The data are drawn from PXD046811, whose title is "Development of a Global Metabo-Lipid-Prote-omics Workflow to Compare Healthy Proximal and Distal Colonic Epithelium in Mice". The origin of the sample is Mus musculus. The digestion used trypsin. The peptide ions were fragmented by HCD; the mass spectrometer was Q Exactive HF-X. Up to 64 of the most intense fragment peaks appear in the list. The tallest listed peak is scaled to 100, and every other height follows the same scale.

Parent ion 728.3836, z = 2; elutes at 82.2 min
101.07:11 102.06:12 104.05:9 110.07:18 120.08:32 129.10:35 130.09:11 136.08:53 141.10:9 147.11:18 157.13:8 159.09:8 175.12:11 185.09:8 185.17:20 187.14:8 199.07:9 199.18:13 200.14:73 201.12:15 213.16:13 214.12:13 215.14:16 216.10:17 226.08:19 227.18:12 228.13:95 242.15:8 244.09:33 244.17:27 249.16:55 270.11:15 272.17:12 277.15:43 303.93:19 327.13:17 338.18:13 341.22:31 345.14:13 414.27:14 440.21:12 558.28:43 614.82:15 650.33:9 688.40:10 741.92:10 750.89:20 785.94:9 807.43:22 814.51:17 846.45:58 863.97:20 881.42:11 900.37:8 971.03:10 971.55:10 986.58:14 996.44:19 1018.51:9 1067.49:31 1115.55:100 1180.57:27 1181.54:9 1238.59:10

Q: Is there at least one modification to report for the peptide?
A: Reportable modification: yes; carbamidomethylation on C12.

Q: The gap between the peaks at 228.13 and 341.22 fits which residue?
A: The gap comes to 113.09. The residue that fits is leucine or isoleucine (L/I), residue mass 113.08.

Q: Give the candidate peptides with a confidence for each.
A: NILPGDPVTLTC(cam)R, confident

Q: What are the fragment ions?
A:
1115.55 → y10
228.13 → b2
200.14 → a2
846.45 → y7
558.28 → y10^2+
341.22 → b3
614.82 → y11^2+
270.11 → int(PGD)
175.12 → y1
1018.51 → y9
650.33 → y5